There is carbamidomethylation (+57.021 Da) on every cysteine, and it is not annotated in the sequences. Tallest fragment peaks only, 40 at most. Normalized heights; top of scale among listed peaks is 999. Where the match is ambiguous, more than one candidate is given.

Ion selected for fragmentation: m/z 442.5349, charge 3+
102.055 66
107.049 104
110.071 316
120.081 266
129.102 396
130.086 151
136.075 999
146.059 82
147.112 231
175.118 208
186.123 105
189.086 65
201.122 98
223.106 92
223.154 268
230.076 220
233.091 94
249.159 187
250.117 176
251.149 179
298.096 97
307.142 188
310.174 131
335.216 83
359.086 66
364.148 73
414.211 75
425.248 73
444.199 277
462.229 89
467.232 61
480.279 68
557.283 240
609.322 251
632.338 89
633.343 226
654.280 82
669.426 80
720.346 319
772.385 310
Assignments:
- y1+ +K, 147.11
- y2+ +C, 307.14
- y3+ +H, 444.20
- y4+ +L, 557.28
- y5+ +Y, 720.35
- y7++ +NV, 467.23
- y1-H2O+, 129.10
- y1-NH3+, 130.09
- a2+, 250.12
- internal LH-CO, 223.15
- internal DN, 230.08
- internal LH, 251.15
- internal HC, 298.10
- internal YLH, 414.21
- imm H, 110.07
- imm Y, 136.08
Leading candidate: NYDNVYLHCK, almost certain, 99%
Mods: only the fixed ones
Calculated mass: 1324.5870 Da
Error: -3.1 ppm
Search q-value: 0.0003
From protein: ZP domain-containing protein-like (LOC116301744, A0A6P8IIX3)
Residues: 262-271
Observed mass: 1324.583 Da
Termini: one end was not made by the enzyme
Residues whose order the peaks leave open: N1-D3, N4-V5

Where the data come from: Taxon: Actinia fragacea. Sample conditions: extract: SDT buffer protein extract, trypsin digest. The digestion used trypsin. Acquisition details: instrument Q Exactive HF, fragmentation HCD.